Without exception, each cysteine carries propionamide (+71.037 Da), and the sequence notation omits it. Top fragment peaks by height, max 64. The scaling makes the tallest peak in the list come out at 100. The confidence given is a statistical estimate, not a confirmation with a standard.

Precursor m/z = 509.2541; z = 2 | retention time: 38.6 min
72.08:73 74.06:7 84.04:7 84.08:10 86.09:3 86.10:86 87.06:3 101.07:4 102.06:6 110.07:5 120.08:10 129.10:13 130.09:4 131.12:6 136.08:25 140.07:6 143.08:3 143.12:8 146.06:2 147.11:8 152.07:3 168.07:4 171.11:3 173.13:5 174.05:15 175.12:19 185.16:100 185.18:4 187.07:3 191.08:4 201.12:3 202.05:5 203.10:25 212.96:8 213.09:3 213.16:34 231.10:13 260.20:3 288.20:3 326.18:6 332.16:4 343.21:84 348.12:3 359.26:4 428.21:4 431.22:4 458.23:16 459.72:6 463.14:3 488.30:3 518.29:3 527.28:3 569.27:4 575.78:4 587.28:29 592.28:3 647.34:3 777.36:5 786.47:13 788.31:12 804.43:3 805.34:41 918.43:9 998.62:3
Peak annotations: 175.12 = y1, 343.21 = y3, 458.23 = y4, 587.28 = y5, 805.34 = y6, 918.43 = y7, 459.72 = y7++, 213.16 = b2, 431.22 = b3, 326.18 = y3-NH3, 569.27 = y5-H2O, 788.31 = y6-NH3, 185.16 = a2, 213.09 = int. DP, 332.16 = int. LW(diox), 348.12 = int. W(diox)E, 463.14 = int. W(diox)ED, 72.08 = imm. V, 84.04 = imm. E-H2O, 86.10 = imm. L/I, 102.06 = imm. E
Call: VLW(diox)EDPAR
Certainty: fairly high
Modified residues: dioxidation on W3 | Elemental formula: C45H68N12O15 | Error: +0.9 ppm | From protein: Dehydrogenase/reductase SDR family member 4 (DHRS4, Q8SPU8) | Organism: Bos taurus | Precursor neutral mass: 1016.494 Da

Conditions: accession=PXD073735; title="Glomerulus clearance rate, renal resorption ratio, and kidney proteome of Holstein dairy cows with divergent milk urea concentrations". The sample material stems from Bos taurus. Sample details: strain: German Holstein; material: kidney cortex and medulla; medium: total mixed ration, 15% crude protein. The peptides come from proteins digested with trypsin. Acquisition instrument: Q Exactive HF.